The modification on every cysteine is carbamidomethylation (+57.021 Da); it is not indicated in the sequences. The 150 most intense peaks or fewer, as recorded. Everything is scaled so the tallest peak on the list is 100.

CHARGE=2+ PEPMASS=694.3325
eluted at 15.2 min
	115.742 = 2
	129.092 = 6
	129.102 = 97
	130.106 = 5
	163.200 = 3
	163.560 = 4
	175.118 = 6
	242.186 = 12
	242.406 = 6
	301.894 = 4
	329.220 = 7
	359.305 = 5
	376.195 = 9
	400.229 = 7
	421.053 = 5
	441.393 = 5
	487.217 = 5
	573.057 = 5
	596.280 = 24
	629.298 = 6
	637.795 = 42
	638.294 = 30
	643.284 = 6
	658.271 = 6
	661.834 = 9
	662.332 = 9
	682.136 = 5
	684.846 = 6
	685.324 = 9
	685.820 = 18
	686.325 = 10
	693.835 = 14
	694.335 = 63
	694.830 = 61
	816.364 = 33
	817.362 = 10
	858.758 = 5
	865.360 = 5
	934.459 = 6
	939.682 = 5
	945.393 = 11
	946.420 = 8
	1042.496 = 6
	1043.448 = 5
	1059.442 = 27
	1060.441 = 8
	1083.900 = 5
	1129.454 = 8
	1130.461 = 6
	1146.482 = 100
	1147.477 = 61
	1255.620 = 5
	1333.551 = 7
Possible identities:
  IKSNEGYGYSNR (99%)
PTMs: none | Elemental formula: C59H90N18O21 | Precursor error: -1.7 ppm | Cleavages seen: 8 of 11 | Order not shown by the fragments: G6-Y7, G8-Y9, S10-N11
What each peak is:
y1 175.118
y3 376.195
y5 596.280
y7 816.364
y8 945.393
y9 1059.442
y10 1146.482
y11^2+ 637.795
b2 242.186
b3 329.220
y10-NH3 1129.454
precursor-H2O^2+ 685.324
precursor-NH3^2+ 685.820
precursor^2+ 694.335
y11^2+ isotope 638.294
precursor-NH3^2+ isotope 686.325
y7 isotope 817.362
y9 isotope 1060.441
y10-NH3 isotope 1130.461
y10 isotope 1147.477

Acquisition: Sample details: run type: standard. MS/MS fragmentation: HCD. Source: synthetic peptides.